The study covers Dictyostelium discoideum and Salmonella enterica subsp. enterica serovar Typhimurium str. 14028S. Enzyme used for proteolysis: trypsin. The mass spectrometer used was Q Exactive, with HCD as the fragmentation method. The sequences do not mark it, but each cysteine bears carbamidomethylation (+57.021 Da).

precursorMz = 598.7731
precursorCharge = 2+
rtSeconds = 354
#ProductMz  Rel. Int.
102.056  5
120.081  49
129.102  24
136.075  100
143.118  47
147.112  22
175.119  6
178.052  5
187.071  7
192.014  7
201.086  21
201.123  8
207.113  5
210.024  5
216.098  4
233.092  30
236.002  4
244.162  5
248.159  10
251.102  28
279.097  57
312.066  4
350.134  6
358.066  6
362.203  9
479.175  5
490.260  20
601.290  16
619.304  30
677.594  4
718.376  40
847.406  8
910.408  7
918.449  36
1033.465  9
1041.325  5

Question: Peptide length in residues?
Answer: 10 residues long.

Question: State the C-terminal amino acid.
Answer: The residue is lysine (K).

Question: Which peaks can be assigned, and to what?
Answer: imm(E) at 102.056 | y(1)-H2O at 129.102 | imm(Y) at 136.075 | y(1) at 147.112 | internal-DA at 187.071 | internal-AE at 201.086 | internal-NT at 216.098 | y(2) at 248.159 | a(2) at 251.102 | b(2) at 279.097 | b(3) at 350.134 | y(3) at 362.203 | b(4) at 479.175 | y(4) at 490.260 | y(5)-H2O at 601.290 | y(5) at 619.304 | y(6) at 718.376 | y(7) at 847.406 | y(8) at 918.449 | y(9) at 1033.465

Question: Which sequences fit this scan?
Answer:
  YDAEVEQNTK - confident, 99%

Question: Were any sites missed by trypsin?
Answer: Zero missed sites.